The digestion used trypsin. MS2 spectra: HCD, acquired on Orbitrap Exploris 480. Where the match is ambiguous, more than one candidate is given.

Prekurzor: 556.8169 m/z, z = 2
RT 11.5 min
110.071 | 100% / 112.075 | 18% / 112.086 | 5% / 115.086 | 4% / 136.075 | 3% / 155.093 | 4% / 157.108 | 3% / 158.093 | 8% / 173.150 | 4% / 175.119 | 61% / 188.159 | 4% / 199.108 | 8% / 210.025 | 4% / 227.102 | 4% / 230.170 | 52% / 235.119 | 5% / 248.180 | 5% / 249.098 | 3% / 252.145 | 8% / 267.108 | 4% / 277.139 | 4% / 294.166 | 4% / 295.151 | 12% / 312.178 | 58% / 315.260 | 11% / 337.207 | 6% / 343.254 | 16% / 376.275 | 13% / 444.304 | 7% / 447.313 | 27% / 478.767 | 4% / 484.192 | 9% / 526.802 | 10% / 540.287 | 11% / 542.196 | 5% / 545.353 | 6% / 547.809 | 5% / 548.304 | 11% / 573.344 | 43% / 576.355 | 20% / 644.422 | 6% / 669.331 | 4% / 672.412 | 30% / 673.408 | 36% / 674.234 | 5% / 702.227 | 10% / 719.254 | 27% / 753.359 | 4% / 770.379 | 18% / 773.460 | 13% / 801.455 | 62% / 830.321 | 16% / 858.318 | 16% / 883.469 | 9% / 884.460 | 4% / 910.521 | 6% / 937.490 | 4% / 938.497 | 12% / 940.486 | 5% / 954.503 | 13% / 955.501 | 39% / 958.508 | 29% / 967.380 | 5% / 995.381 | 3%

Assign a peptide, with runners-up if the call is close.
{"(+229.16)-LTQ(+0.98)VEHR": "high"}

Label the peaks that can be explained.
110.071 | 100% [imm(H)] / 112.075 | 18% [?] / 112.086 | 5% [imm(R-17)] / 115.086 | 4% [?] / 136.075 | 3% [?] / 155.093 | 4% [?] / 157.108 | 3% [y1-18] / 158.093 | 8% [y1-17] / 173.150 | 4% [?] / 175.119 | 61% [y1] / 188.159 | 4% [?] / 199.108 | 8% [?] / 210.025 | 4% [?] / 227.102 | 4% [?] / 230.170 | 52% [cleaved tag] / 235.119 | 5% [?] / 248.180 | 5% [?] / 249.098 | 3% [int EH-18] / 252.145 | 8% [?] / 267.108 | 4% [int EH] / 277.139 | 4% [?] / 294.166 | 4% [y2-18] / 295.151 | 12% [y2-17] / 312.178 | 58% [y2] / 315.260 | 11% [a1] / 337.207 | 6% [?] / 343.254 | 16% [b1] / 376.275 | 13% [?] / 444.304 | 7% [b2] / 447.313 | 27% [?] / 478.767 | 4% [?] / 484.192 | 9% [?] / 526.802 | 10% [?] / 540.287 | 11% [y4] / 542.196 | 5% [?] / 545.353 | 6% [a3] / 547.809 | 5% [parent-18^2+] / 548.304 | 11% [parent-17^2+] / 573.344 | 43% [b3] / 576.355 | 20% [?] / 644.422 | 6% [a4] / 669.331 | 4% [y5] / 672.412 | 30% [b4] / 673.408 | 36% [?] / 674.234 | 5% [?] / 702.227 | 10% [?] / 719.254 | 27% [?] / 753.359 | 4% [y6-17] / 770.379 | 18% [y6] / 773.460 | 13% [a5] / 801.455 | 62% [b5] / 830.321 | 16% [?] / 858.318 | 16% [?] / 883.469 | 9% [?] / 884.460 | 4% [?] / 910.521 | 6% [?] / 937.490 | 4% [?] / 938.497 | 12% [?] / 940.486 | 5% [?] / 954.503 | 13% [?] / 955.501 | 39% [?] / 958.508 | 29% [?] / 967.380 | 5% [?] / 995.381 | 3% [?]

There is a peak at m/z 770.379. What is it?
At m/z 770.379: y6, corresponding to the last 6 residues (TQVEHR), charge 1+.